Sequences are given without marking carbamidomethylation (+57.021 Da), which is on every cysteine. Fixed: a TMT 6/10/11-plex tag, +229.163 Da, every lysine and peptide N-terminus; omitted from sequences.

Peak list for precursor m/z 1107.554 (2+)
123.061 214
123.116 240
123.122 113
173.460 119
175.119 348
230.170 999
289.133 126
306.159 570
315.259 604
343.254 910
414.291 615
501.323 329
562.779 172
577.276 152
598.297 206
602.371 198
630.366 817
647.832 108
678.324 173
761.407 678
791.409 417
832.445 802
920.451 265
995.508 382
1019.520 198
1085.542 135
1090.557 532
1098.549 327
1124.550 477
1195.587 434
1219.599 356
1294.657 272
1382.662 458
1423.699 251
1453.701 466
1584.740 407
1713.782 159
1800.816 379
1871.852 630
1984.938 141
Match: IASEMAYEAVELTAAEMR [0.99]
PTMs: only the fixed ones | Elemental formula: C92[13C]4H157N22[15N]O32S2 | Theoretical neutral mass: 2213.0911 Da | Explained intensity: 90% | Protein match: A-kinase anchor protein 4 (AKAP4, Q5JQC9) | Location: 270-287 | Precursor neutral mass: 2213.093 Da
Fragment matches: 175.119 [y1], 230.170 [tag ion], 289.133 [y2-NH3], 306.159 [y2], 315.259 [a1], 343.254 [b1], 414.291 [b2], 501.323 [b3], 577.276 [y5], 602.371 [a4], 630.366 [b4], 678.324 [y6], 761.407 [b5], 791.409 [y7], 832.445 [b6], 920.451 [y8], 995.508 [b7], 1019.520 [y9], 1090.557 [y10], 1098.549 [precursor-H2O²⁺], 1124.550 [b8], 1195.587 [b9], 1219.599 [y11], 1294.657 [b10], 1382.662 [y12], 1423.699 [b11], 1453.701 [y13], 1584.740 [y14], 1713.782 [y15], 1800.816 [y16], 1871.852 [y17]

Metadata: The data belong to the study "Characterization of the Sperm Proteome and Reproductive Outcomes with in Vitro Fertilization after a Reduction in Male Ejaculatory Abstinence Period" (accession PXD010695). The biological source of the sample is Homo sapiens. Sample conditions: material: sperm from semen; clinical group: normal. Proteolysis was carried out with trypsin. Mass spectrometer: Orbitrap Fusion. Fragmentation method: HCD.